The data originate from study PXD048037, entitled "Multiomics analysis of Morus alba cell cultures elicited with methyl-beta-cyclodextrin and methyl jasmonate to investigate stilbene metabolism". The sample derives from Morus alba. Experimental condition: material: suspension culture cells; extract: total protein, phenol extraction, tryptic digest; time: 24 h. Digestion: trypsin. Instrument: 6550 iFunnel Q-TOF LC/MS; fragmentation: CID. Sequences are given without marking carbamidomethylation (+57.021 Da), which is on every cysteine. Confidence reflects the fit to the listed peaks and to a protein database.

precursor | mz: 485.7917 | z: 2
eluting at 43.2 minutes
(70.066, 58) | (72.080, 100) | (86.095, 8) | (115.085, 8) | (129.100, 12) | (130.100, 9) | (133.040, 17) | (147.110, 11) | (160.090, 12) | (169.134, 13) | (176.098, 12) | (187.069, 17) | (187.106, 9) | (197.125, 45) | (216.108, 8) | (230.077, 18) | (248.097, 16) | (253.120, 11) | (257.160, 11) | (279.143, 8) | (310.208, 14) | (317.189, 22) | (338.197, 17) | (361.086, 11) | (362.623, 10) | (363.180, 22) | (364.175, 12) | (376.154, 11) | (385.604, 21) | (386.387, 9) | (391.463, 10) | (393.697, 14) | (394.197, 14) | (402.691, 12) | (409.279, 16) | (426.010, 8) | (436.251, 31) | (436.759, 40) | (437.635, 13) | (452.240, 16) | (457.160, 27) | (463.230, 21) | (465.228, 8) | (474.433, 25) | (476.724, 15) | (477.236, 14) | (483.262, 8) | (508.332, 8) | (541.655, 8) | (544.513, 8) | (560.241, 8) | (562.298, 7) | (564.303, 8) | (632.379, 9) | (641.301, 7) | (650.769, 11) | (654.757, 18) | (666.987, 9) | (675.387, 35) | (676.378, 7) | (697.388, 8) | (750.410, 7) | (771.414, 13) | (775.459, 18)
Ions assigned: 70.066: imm. P; 72.080: imm. V; 86.095: imm. L/I; 129.100: y1-H2O; 147.110: y1; 169.134: a2; 197.125: b2; 310.208: PVI internal; 338.197: y6^2; 409.279: b4; 436.251: y8^2; 463.230: y4; 562.298: y5; 675.387: y6
Leading candidate: VPVIVVGCK
Confidence in the match: 99%
PTMs: only the fixed ones | Molecular formula: C44H79N11O11S | Monoisotopic mass: 969.5681 Da | Share of listed intensity explained: 38% | Backbone bonds with an ion: 6 of 8 | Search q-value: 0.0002 | Measured neutral mass: 969.569 Da